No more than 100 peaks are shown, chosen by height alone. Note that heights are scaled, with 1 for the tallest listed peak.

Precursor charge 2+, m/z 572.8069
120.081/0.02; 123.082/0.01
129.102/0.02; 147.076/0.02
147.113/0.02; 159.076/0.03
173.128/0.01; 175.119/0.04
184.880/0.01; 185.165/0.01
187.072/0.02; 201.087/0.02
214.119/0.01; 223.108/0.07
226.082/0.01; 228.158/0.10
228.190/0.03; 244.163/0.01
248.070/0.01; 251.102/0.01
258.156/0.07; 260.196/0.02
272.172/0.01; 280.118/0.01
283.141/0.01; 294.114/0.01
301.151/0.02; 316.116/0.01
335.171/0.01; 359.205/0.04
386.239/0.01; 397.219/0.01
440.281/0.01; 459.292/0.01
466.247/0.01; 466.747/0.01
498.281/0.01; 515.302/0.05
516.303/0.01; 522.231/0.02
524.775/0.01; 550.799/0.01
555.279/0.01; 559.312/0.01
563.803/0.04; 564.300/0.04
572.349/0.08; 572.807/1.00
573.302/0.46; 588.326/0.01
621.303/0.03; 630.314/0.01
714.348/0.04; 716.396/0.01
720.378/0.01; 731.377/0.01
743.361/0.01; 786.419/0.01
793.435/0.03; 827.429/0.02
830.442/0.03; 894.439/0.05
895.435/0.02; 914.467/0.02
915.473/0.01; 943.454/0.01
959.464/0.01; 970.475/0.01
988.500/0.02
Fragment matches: 175.119 y1, 359.205 y3, 515.302 y4, 731.377 y6, 466.247 y8²⁺, 214.119 b3, 301.151 b4, 630.314 b7, 786.419 b8, 498.281 y4-NH3, 714.348 y6-NH3, 827.429 y7-NH3, 914.467 y8-NH3, 283.141 b4-H2O, 563.803 prec-H2O²⁺, 564.300 prec-NH3²⁺, 572.807 prec²⁺, 466.747 y8²⁺ iso1, 516.303 y4 iso1, 915.473 y8-NH3 iso1
Candidates, best first: {"GGVSITDRPSR": "99%"}
Calculated mass: 1143.5996 Da
Error: -0.3 ppm
Cleavages seen: 6 of 10
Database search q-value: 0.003
Species: Equus caballus
Measured neutral mass: 1143.599 Da
Order taken from the database: G1-V3, T6-D7, P9-S10

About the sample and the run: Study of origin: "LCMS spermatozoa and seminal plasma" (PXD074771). The sample originates from Equus caballus. Ejaculates separated into seminal plasma and sperm pellet; proteins digested and analysed by Vanquish nanoLC with Orbitrap Exploris 240 in DDA mode; Sequest HT search against horse UniProt proteome, 1% FDR. Sample conditions: material: spermatozoa (semen pellet). Cleavage enzyme: trypsin. The experiment used HCD for fragmentation.